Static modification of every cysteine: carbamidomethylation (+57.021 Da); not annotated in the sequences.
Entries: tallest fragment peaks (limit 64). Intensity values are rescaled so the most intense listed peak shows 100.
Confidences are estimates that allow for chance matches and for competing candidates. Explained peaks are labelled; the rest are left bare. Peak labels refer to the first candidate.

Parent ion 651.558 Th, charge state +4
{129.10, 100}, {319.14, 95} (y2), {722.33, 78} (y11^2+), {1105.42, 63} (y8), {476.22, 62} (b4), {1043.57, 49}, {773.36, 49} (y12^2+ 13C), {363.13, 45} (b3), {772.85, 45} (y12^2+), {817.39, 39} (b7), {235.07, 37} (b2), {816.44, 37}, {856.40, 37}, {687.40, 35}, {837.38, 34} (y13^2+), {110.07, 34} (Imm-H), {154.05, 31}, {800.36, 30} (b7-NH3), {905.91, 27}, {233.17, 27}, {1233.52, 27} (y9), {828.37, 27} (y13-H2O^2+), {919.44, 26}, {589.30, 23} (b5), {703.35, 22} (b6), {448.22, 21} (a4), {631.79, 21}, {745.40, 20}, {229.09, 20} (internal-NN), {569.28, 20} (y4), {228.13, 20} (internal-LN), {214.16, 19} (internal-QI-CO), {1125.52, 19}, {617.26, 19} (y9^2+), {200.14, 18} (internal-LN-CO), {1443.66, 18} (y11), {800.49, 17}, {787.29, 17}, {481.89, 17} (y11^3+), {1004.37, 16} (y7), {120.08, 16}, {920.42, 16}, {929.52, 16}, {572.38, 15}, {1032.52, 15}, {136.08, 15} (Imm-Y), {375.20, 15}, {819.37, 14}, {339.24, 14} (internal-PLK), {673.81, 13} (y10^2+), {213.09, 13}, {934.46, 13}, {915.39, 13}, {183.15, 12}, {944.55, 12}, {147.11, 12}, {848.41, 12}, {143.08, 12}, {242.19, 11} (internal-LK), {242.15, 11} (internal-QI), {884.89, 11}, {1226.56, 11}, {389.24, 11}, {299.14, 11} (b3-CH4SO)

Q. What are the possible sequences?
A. SM[+15.9949]QILNNIETPLKTCCDHIHY, firm

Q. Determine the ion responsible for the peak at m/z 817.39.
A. The peak at m/z 817.39 is the ion b7, which here means the first 7 residues (SMQILNN), charge 1+.

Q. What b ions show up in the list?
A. b2, b3, b4, b5, b6 and b7.

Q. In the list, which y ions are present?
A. y2, y4, y7, y8, y9, y10, y11, y12 and y13.